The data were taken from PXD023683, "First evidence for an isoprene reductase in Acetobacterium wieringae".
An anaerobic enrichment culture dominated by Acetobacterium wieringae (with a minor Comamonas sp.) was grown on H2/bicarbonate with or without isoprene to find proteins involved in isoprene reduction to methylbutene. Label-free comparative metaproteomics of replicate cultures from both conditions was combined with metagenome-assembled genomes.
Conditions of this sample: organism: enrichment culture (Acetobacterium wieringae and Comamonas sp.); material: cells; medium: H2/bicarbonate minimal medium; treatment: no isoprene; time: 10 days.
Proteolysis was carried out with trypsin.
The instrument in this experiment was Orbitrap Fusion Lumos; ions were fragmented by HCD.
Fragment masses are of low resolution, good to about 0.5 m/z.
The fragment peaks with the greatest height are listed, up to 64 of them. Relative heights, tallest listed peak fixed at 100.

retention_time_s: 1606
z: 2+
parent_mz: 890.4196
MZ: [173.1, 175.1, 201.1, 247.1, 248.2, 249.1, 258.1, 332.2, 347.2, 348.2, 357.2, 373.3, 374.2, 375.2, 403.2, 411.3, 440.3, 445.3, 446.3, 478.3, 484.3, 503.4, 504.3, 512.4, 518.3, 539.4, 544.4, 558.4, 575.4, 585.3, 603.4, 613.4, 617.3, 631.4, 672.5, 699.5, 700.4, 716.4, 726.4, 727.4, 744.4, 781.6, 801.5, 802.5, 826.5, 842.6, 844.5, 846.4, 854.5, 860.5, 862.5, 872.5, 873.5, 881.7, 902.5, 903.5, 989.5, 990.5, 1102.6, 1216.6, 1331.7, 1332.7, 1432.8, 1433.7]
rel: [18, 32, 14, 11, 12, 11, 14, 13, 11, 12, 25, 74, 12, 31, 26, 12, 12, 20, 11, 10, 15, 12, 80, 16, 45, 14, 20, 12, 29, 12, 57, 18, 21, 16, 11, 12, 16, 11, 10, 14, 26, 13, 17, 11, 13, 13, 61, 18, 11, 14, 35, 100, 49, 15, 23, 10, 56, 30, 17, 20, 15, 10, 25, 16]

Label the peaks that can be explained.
[(248.2, "y2+ +TK"), (411.3, "y3+ +Y"), (512.4, "y4+ +T"), (613.4, "y5+ +T"), (700.4, "y6+ +S"), (801.5, "y7+ +T"), (902.5, "y8+ +T"), (989.5, "y9+ +S"), (1102.6, "y10+ +L"), (1216.6, "y11+ +N"), (1331.7, "y12+ +D"), (1432.8, "y13+ +T"), (201.1, "b2+ +TV"), (348.2, "b3+ +M[Oxidation]"), (860.5, "b8-H2O+"), (173.1, "a2+"), (881.7, "precursor-H2O++"), (802.5, "y7+ M+1"), (903.5, "y8+ M+1"), (990.5, "y9+ M+1"), (1332.7, "y12+ M+1"), (1433.7, "y13+ M+1")]

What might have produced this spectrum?
TVM[Oxidation]TDNLSTTSTTYTK
Estimated probability: 99%
Alternatives: none found

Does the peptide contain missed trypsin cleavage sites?
No missed cleavages.

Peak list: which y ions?
y2, y3, y4, y5, y6, y7, y8, y9, y10, y11, y12 and y13.

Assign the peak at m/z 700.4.
The annotation at m/z 700.4 is y6+, which stands for the last 6 residues (STTYTK), charge 1+.